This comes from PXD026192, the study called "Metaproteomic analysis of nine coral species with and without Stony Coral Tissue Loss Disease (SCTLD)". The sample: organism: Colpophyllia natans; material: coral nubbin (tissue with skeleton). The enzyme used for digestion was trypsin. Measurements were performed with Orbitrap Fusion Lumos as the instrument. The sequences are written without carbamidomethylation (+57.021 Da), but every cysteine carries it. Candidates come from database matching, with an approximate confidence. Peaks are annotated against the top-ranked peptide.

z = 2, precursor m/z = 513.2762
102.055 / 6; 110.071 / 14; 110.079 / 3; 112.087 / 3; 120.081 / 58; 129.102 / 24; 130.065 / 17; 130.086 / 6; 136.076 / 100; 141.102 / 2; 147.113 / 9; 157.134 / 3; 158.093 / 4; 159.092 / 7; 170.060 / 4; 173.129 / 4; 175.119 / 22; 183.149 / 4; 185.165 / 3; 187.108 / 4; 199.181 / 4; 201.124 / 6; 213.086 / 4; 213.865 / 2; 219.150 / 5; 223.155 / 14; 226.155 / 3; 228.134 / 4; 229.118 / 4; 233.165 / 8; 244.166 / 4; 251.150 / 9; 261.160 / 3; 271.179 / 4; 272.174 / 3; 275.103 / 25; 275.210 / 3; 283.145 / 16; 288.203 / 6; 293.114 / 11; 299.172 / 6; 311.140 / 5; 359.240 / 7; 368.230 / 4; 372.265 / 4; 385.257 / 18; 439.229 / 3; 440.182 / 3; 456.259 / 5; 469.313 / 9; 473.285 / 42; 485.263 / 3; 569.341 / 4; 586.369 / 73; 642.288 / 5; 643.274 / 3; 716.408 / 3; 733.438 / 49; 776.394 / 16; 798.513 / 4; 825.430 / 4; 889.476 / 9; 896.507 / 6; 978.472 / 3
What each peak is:
y_1 175.12
y_2 288.20
y_3 359.24
y_4 473.29
y_5 586.37
y_6 733.44
y_7 896.51
b_2 293.11
b_3 440.18
y_1-NH3 158.09
y_2-NH3 271.18
y_4-NH3 456.26
y_5-NH3 569.34
y_6-NH3 716.41
b_2-H2O 275.10
a_1 102.06
int. LN 228.13
int. FL-CO 233.17
int. FL 261.16
int. YF-CO 283.15
int. LNA 299.17
int. YF 311.14
immonium R-NH3 112.09
immonium F 120.08
immonium Y 136.08
Ranking: {"[Acetyl]-SYFLNAIR": 0.99}
Formula: C48H72N12O13 | Cleavages seen: 7 of 7 | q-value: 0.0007 | Precursor neutral mass: 1024.538 Da | Residues whose order the peaks leave open: none